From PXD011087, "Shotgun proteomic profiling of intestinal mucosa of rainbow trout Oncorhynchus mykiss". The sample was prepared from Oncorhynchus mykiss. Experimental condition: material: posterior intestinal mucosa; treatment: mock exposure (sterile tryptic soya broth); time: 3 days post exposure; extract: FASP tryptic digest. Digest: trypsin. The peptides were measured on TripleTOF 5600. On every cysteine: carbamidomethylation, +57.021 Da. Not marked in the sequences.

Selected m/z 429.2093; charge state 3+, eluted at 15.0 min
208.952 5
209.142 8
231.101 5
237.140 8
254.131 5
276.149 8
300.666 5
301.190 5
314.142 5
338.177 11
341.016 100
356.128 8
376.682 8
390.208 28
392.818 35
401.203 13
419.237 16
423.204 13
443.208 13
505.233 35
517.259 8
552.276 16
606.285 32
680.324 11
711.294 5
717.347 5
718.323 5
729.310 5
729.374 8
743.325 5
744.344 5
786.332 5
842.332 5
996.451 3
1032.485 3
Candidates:
- HVTVDQTDTNR: 99%
PTMs: none
Elemental formula: C51H84N18O21
Bond coverage: 5 of 10
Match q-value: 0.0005
Precursor neutral mass: 1284.606 Da
Residues the ladder does not order: H1-T3, V4-D5, T9-R11
Ion assignments: 209.142 [a2], 338.177 [b3], 390.208 [y3], 419.237 [b4-18], 423.204 [parent-18^3], 505.233 [y4], 552.276 [b5], 606.285 [y5], 680.324 [b6]